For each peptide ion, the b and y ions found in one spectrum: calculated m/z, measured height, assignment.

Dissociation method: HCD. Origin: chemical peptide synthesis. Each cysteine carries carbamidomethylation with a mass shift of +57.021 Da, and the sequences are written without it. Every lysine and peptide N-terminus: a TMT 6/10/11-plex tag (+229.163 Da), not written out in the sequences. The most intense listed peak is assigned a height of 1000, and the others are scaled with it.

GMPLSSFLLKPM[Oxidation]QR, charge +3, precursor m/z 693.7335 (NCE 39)
175.119; 440 "y1"
287.192; 530 "b1"
303.178; 120 "y2"
418.232; 1000 "b2"
515.285; 40 "b3"
547.266; 100 "y4"
628.369; 250 "b4"
715.401; 180 "b5"
766.967; 280 "b10^2"
802.433; 320 "b6"
949.501; 200 "b7"
1062.586; 140 "b8"
1175.670; 70 "b9"

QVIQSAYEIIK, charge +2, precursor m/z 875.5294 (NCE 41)
358.229; 1000 "b1"
376.276; 410 "y1"
457.297; 620 "b2"
489.360; 220 "y2"
570.381; 310 "b3"
602.444; 130 "y3"
698.440; 200 "b4"
731.486; 70 "y4"
785.472; 140 "b5"
856.509; 120 "b6"
894.550; 50 "y5"
965.587; 30 "y6"
1019.572; 80 "b7"
1052.619; 40 "y7"
1148.615; 100 "b8"
1180.677; 20 "y8"
1261.699; 10 "b9"

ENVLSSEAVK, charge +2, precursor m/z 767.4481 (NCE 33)
359.213; 530 "b1"
376.276; 1000 "y1"
473.256; 480 "b2"
475.344; 270 "y2"
546.381; 480 "y3"
572.324; 690 "b3"
675.424; 140 "y4"
685.408; 570 "b4"
762.456; 320 "y5"
772.440; 280 "b5"
849.488; 620 "y6"
859.472; 110 "b6"
962.572; 430 "y7"
988.515; 250 "b7"
1059.552; 240 "b8"
1061.640; 80 "y8"
1158.620; 220 "b9"
1175.683; 170 "y9"

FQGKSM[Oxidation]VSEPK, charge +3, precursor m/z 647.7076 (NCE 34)
237.168; 20 "y2^2"
376.276; 90 "y1"
377.239; 230 "b1"
460.292; 170 "b4^2"
473.328; 1000 "y2"
503.808; 160 "b5^2"
505.297; 130 "b2"
562.319; 30 "b3"
577.326; 170 "b6^2"
602.371; 120 "y3"
670.376; 70 "b8^2"
689.403; 320 "y4"
690.402; 80 "y8^2"
718.913; 50 "y9^2"
734.897; 210 "b9^2"
782.942; 80 "y10^2"
788.472; 90 "y5"
935.507; 20 "y6"

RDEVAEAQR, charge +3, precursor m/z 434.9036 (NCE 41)
175.119; 1000 "y1"
193.639; 70 "b1^2"
251.153; 790 "b2^2"
315.674; 980 "b3^2"
365.208; 210 "b4^2"
374.215; 570 "y3"
400.727; 300 "b5^2"
465.248; 650 "b6^2"
500.767; 140 "b7^2"
503.257; 380 "y4"
574.294; 640 "y5"
630.341; 70 "b3"
673.363; 170 "y6"
729.409; 60 "b4"
800.446; 80 "b5"
929.489; 70 "b6"

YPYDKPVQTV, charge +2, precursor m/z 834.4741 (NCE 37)
118.086; 20 "y1"
219.134; 20 "y2"
347.193; 30 "y3"
393.234; 1000 "b1"
490.286; 30 "b2"
543.314; 60 "y5"
563.321; 200 "b5^2"
611.847; 60 "b6^2"
638.361; 20 "y9^2"
653.350; 40 "b3"
661.381; 170 "b7^2"
725.411; 200 "b8^2"
768.377; 440 "b4"
775.935; 50 "b9^2"
900.572; 280 "y6"
1015.599; 50 "y7"
1125.635; 20 "b5"
1178.662; 20 "y8"
1275.715; 270 "y9"

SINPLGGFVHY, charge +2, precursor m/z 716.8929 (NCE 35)
182.081; 10 "y1"
317.202; 130 "b1"
319.140; 1000 "y2"
418.208; 80 "y3"
430.286; 140 "b2"
544.329; 640 "b3"
565.277; 10 "y4"
622.298; 20 "y5"
626.356; 60 "b10^2"
641.382; 60 "b4"
679.320; 40 "y6"
754.466; 140 "b5"
811.488; 100 "b6"
868.509; 420 "b7"
889.457; 30 "y8"
1015.577; 440 "b8"
1114.646; 220 "b9"

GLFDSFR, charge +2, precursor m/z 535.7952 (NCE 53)
175.119; 1000 "y1"
287.192; 670 "b1"
322.187; 100 "y2"
400.276; 660 "b2"
409.219; 590 "y3"
524.246; 60 "y4"
547.344; 240 "b3"
662.371; 560 "b4"
671.315; 30 "y5"
749.403; 30 "b5"

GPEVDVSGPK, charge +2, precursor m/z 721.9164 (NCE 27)
287.192; 230 "b1"
473.328; 220 "y2"
513.287; 270 "b3"
530.350; 290 "y3"
578.824; 150 "y9^2"
612.355; 190 "b4"
617.382; 250 "y4"
716.450; 800 "y5"
727.382; 1000 "b5"
826.451; 230 "b6"
831.477; 230 "y6"
913.483; 180 "b7"
930.546; 190 "y7"
970.504; 120 "b8"
1156.641; 170 "y9"

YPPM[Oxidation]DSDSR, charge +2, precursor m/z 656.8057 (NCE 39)
175.119; 90 "y1"
262.151; 1000 "y2"
377.178; 10 "y3"
393.234; 600 "b1"
412.166; 20 "y7^2"
460.693; 50 "y8^2"
464.210; 230 "y4"
490.286; 40 "b2"
579.237; 30 "y5"
823.325; 10 "y7"
849.401; 20 "b5"
920.378; 80 "y8"
1051.460; 30 "b7"